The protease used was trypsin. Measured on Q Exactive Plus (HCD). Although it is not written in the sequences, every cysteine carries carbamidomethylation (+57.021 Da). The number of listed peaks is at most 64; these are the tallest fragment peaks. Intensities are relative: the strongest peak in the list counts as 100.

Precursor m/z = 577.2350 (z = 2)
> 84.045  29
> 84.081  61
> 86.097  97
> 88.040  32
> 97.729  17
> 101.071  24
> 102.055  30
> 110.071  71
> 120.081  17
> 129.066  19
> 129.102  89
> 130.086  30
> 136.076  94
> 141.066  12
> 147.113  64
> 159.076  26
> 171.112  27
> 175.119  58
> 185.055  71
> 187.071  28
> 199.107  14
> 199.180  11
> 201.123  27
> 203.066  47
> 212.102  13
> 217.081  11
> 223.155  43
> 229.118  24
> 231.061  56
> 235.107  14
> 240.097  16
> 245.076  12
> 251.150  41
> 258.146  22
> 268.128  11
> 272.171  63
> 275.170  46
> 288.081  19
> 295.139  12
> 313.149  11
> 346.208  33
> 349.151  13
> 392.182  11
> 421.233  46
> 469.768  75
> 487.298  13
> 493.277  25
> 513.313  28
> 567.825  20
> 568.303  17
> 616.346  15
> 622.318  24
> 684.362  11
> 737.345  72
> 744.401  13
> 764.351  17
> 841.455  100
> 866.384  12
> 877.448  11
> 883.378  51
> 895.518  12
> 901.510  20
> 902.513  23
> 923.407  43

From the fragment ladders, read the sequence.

The precursor, m/z 577.2350 with charge state 2+, has neutral mass 1152.455 Da.

Beginning at water plus a proton (19.018), read the y ions from the C-terminus:
y1 147.113: +128.095 = K
y(n) 275.170: +128.057 = a gap that fits Q, or A + G (order open)
y(n) 346.208: +71.038 = A
y(n) 493.277: +147.069 = F
y(n) 622.318: +129.041 = E
y(n) 737.345: +115.027 = D
y(n) 866.384: +129.039 = E
y(n) 923.407: +57.023 = G
From the last y ion to the intact peptide (MH+): 230.06 = tentatively D + D

For the b series, read from the N-terminus and start from a proton (1.007):
b2 231.061: +230.054 = tentatively D + D
b3 288.081: +57.020 = G

These steps get as far as [gap 230.054]GEDEFA[gap 128.057]K, leaving the gaps open.

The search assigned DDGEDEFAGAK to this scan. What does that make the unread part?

Gap 230.054 -> DD (230.054)
Gap 128.057 -> GA (128.059)
Calculated mass 1152.457 Da; observed 1152.455 Da.

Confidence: 0.99
Annotation: 147.113 -> y(1)+, 275.170 -> y(3)+, 346.208 -> y(4)+, 493.277 -> y(5)+, 622.318 -> y(6)+, 737.345 -> y(7)+, 866.384 -> y(8)+, 923.407 -> y(9)+, 231.061 -> b(2)+, 288.081 -> b(3)+, 129.102 -> y(1)-H2O+, 130.086 -> y(1)-NH3+, 201.123 -> y(2)-NH3+, 258.146 -> y(3)-NH3+, 88.040 -> a(1)+, 203.066 -> a(2)+, 84.045 -> Imm-E-H2O, 84.081 -> Imm-K-NH3, 102.055 -> Imm-E, 120.081 -> Imm-F
Probable co-eluting peptide: GGPTPQEAIQR (2+), giving 175.119 -> y(1)+, 212.102 -> b(3)+, 313.149 -> b(4)+, 487.298 -> y(4)+, 744.401 -> y(6)+, 841.455 -> y(7)+